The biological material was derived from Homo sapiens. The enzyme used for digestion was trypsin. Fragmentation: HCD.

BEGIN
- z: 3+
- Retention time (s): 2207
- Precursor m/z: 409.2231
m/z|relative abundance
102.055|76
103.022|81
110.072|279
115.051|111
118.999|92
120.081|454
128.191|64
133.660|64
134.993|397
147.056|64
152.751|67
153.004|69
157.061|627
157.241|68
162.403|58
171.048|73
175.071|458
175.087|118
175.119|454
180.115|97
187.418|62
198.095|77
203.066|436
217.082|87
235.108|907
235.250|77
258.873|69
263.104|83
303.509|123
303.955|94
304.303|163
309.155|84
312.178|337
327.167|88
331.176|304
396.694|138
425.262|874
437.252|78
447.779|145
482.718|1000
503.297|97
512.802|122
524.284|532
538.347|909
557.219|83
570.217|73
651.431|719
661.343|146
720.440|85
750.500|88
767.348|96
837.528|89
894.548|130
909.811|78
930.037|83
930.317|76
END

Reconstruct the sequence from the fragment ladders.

The precursor ion (m/z 409.2231, charge 3+) has a neutral mass of 1224.647 Da.

The y ions, taken from the C-terminus, build up from water plus a proton (19.018):
y1 175.119: +156.101 = R
y2 312.178: +137.059 = H
y3 425.262: +113.084 = L/I
y4 538.347: +113.085 = L/I
y5 651.431: +113.084 = L/I
y6 750.500: +99.069 = V
y7 837.528: +87.028 = S
y8 894.548: +57.020 = G
From the end of the y ladder to the whole peptide (MH+): 331.11 = an unassigned stretch

These steps get as far as [331.11 Da]GSVLLLHR, leaving the gaps open. L = Leu or Ile.

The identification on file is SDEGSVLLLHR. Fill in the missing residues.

The gap of 331.11 is SDE, calculated 331.102.
Total: 1224.646 Da calculated, 1224.647 Da from the precursor.

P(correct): 99%
Fragment annotation:
immonium E: 102.055
immonium H: 110.072
a(2)+: 175.071
y(1)+: 175.119
b(2)+: 203.066
y(2)+: 312.178
y(3)+: 425.262
y(8)++: 447.779
y(9)-H2O++: 503.297
y(4)+: 538.347
b(6)-H2O+: 557.219
y(5)+: 651.431
y(6)+: 750.500
y(7)+: 837.528
y(8)+: 894.548